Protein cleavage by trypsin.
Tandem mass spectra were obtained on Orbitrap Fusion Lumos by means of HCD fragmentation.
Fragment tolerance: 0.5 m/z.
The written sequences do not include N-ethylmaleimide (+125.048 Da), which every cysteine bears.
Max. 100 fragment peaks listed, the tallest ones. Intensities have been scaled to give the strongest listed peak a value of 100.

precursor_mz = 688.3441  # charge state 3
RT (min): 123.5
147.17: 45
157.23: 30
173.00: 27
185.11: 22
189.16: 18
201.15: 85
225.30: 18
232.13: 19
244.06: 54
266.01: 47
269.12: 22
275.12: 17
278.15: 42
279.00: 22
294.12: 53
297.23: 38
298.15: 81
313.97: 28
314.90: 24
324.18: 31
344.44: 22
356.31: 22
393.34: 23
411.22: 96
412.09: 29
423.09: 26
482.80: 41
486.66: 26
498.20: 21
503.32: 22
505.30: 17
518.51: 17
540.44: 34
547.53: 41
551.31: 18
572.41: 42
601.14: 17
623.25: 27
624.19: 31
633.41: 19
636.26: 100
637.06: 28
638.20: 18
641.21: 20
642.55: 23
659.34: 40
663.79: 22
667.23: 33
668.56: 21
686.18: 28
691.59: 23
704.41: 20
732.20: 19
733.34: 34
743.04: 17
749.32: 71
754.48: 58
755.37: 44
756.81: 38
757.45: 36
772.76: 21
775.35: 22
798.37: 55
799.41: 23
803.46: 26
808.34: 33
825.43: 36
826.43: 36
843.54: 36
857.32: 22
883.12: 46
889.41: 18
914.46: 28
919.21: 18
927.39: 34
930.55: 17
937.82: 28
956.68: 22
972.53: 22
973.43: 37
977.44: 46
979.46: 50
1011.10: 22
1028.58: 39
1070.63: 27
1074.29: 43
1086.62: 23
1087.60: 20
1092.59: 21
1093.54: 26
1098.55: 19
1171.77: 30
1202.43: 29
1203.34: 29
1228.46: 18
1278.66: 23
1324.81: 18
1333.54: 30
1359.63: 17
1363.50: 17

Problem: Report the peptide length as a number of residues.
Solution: Its length is 17 residues.

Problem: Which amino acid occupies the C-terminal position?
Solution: It is lysine (K).

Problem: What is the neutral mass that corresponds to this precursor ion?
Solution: 2062.010 Da; that is (m/z − 1.00728) times 3.

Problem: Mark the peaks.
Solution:
mz,ion
636.26,y5
411.22,b4
298.15,b3
749.32,y6
294.12,y2
977.44,y7
147.17,y1
659.34,b6
843.54,b8
412.09,b4 isotope
486.66,b9++
1086.62,b10
972.53,b9
185.11,b2
1087.60,b10 isotope

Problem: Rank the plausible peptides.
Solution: SPLLFTLAENCIDQVM(ox)K
Certainty: 0.99

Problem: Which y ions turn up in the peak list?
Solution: y1, y2, y5, y6 and y7.

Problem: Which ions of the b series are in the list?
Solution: b2, b3, b4, b6, b8, b9 and b10.

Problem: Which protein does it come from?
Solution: Tetratricopeptide repeat protein 27 (TTC27, Q6P3X3, Homo sapiens), residues 200 to 216.